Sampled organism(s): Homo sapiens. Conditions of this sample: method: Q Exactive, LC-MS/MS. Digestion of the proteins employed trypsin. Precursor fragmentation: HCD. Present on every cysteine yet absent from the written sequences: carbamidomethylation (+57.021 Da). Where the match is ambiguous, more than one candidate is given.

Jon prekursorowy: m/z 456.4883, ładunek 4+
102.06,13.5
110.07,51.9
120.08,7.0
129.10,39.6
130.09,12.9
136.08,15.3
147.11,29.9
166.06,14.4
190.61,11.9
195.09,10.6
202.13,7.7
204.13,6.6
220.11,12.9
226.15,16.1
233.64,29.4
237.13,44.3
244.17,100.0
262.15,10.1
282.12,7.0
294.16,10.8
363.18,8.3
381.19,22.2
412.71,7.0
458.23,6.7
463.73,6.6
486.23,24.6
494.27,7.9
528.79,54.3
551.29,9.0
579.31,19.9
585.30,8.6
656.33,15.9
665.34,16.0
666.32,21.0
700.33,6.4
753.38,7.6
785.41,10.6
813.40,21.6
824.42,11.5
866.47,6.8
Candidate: VHGSLGDTPRSEETLPK
Posterior probability: 99%
Close rivals: none in contention
Chemical formula: C77H127N23O28
Theoretical neutral mass: 1821.9221 Da
Precursor error: +1.1 ppm
Bond coverage: 9 of 16
Precursor neutral mass: 1821.924 Da
Fragment matches:
102.06,13.5 [immonium E]
110.07,51.9 [immonium H]
120.08,7.0 [none]
129.10,39.6 [y1-H2O]
130.09,12.9 [y1-NH3]
136.08,15.3 [none]
147.11,29.9 [y1]
166.06,14.4 [none]
190.61,11.9 [none]
195.09,10.6 [internal HG]
202.13,7.7 [none]
204.13,6.6 [none]
220.11,12.9 [none]
226.15,16.1 [y2-H2O]
233.64,29.4 [none]
237.13,44.3 [b2]
244.17,100.0 [y2]
262.15,10.1 [none]
282.12,7.0 [internal HGS]
294.16,10.8 [b3]
363.18,8.3 [b4-H2O]
381.19,22.2 [b4]
412.71,7.0 [none]
458.23,6.7 [none]
463.73,6.6 [none]
486.23,24.6 [none]
494.27,7.9 [b5]
528.79,54.3 [y9++]
551.29,9.0 [b6]
579.31,19.9 [y10++]
585.30,8.6 [none]
656.33,15.9 [y12-H2O++]
665.34,16.0 [y12++]
666.32,21.0 [b7]
700.33,6.4 [none]
753.38,7.6 [none]
785.41,10.6 [y7-H2O]
813.40,21.6 [none]
824.42,11.5 [none]
866.47,6.8 [none]